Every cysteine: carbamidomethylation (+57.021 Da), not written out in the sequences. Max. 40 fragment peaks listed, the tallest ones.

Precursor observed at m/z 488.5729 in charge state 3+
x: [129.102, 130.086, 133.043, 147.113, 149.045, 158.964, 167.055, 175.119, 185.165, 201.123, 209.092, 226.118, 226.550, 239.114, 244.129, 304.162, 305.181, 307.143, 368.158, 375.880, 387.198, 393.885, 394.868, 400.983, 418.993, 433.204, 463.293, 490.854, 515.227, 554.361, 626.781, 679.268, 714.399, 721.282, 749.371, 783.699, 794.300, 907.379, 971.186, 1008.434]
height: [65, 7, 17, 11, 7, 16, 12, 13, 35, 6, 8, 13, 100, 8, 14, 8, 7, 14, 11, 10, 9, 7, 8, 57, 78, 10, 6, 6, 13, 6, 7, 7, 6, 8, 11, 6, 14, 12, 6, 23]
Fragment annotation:
  147.113 y1 +K
  307.143 y2 +C
  679.268 y5 +ENE
  794.300 y6 +D
  907.379 y7 +L
  1008.434 y8 +T
  129.102 y1-H2O
  130.086 y1-NH3
  185.165 a2
  133.043 Imm-C(cam)
Interpretation: VIDKTLDENECK
Probability: 0.99
Chemical formula: C60H102N16O24S
Monoisotopic mass: 1462.6974 Da
Intensity explained: 30%
Bond coverage: 6 of 11
Neutral mass: 1462.697 Da

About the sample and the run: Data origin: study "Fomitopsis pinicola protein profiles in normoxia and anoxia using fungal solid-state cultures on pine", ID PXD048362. Sample species: Fomitopsis pinicola. Digestion was done with trypsin. The instrument in this experiment was Orbitrap Exploris 480.